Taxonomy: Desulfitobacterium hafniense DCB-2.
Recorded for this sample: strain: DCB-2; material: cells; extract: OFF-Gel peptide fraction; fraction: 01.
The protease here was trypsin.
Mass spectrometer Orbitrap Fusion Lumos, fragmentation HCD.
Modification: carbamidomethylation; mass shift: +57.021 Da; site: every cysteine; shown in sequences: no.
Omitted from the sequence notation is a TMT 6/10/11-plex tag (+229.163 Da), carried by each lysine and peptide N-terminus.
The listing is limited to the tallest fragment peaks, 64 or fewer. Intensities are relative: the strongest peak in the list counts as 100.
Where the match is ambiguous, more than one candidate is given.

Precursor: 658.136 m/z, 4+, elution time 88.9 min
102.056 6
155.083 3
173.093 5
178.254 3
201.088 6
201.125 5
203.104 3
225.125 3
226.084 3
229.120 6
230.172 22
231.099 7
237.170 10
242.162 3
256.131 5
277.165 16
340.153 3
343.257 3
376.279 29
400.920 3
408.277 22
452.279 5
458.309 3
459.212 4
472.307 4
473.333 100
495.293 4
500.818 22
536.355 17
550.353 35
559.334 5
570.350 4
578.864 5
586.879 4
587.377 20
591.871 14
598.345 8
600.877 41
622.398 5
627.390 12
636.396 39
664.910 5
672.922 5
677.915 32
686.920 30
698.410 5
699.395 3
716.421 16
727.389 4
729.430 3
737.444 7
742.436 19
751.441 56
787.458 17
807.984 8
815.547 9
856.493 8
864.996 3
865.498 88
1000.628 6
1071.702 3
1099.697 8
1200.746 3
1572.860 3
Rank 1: LKDGAGVTATELDIAENPK [confident]
Modified residues: only the fixed ones | Formula: C107[13C]12H200N25[15N]3O37 | Theoretical neutral mass: 2628.4943 Da | Intensity explained: 86% | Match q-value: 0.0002 | Organism: Desulfitobacterium hafniense | Neutral mass: 2628.515 Da | Residues the ladder does not order: K2-D3, G4-A5
Fragment ions: y(1) at 376.279, y(2) at 473.333, y(2)²⁺ at 237.170, y(3) at 587.377, y(4) at 716.421, y(5) at 787.458, b(1) at 343.257, b(3) at 815.547, b(3)²⁺ at 408.277, b(5)²⁺ at 472.307, b(6) at 1000.628, b(6)²⁺ at 500.818, b(7) at 1099.697, b(7)²⁺ at 550.353, b(8) at 1200.746, b(8)²⁺ at 600.877, b(9)²⁺ at 636.396, b(10)²⁺ at 686.920, b(11)²⁺ at 751.441, b(12)²⁺ at 807.984, b(13)²⁺ at 865.498, y(3)-NH3 at 570.350, y(4)-H2O at 698.410, y(4)-NH3 at 699.395, b(8)-H2O²⁺ at 591.871, b(9)-H2O²⁺ at 627.390, b(10)-H2O²⁺ at 677.915, b(11)-H2O²⁺ at 742.436, b(13)-H2O²⁺ at 856.493, a(7) at 1071.702, internal-TA-H2O at 155.083, internal-TA at 173.093, internal-AE at 201.088, internal-VT at 201.125, internal-TE-CO at 203.104, internal-LD at 229.120, internal-TE at 231.099, internal-TELD at 459.212, imm E at 102.056, tag ion at 230.172